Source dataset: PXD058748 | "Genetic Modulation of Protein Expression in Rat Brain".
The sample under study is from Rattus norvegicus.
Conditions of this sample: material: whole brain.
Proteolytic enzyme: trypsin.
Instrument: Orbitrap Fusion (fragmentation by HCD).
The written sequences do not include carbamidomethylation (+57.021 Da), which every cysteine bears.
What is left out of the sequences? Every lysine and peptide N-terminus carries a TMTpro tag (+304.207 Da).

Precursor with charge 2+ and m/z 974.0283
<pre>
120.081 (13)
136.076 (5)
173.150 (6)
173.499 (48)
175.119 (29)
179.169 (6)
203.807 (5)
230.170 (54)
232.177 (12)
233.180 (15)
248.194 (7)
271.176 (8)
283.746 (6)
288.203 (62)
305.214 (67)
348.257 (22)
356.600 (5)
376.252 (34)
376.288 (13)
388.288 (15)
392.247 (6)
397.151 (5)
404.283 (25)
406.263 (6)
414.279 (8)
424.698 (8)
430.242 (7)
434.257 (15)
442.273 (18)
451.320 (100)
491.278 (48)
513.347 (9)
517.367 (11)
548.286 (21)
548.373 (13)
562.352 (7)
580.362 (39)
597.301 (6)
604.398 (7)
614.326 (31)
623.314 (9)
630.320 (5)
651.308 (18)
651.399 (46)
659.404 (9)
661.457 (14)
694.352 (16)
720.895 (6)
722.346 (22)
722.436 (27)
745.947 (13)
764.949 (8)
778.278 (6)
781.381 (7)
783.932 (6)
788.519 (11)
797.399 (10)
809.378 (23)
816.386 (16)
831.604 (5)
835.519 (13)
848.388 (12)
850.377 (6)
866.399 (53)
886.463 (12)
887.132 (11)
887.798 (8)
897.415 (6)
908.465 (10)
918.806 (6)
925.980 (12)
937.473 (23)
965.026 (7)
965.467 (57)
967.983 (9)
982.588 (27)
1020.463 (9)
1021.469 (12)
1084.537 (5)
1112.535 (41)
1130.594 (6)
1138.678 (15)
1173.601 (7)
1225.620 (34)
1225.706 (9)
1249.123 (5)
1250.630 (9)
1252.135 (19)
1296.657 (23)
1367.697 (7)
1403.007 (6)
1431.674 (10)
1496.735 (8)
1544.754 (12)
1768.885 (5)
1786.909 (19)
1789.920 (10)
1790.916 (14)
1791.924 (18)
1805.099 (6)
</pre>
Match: ADCASGVFLAAEK
Assignment confidence: secure, 99%
Calculated monoisotopic mass: 1946.0428 Da
Precursor error: -0.4 ppm
Bonds covered: 12 of 12
Protein match: AP-1 complex subunit gamma (Ap1g1, A0A8I5Y697)
Organism: Rattus norvegicus
Order not fixed by the main ion series: none
Ions assigned: 120.081 (Imm-F) | 305.214 (intact tag) | 348.257 (a1) | 376.252 (b1) | 451.320 (y1) | 491.278 (b2) | 562.352 (y2-18) | 580.362 (y2) | 623.314 (a3) | 651.308 (b3) | 651.399 (y3) | 694.352 (a4) | 722.346 (b4) | 722.436 (y4) | 781.381 (a5) | 809.378 (b5) | 835.519 (y5) | 848.388 (b6-18) | 866.399 (b6) | 937.473 (a7) | 965.026 (precursor-18^2) | 965.467 (b7) | 982.588 (y6) | 1084.537 (a8) | 1112.535 (b8) | 1138.678 (y8) | 1225.620 (b9) | 1225.706 (y9) | 1296.657 (b10) | 1367.697 (b11) | 1496.735 (b12)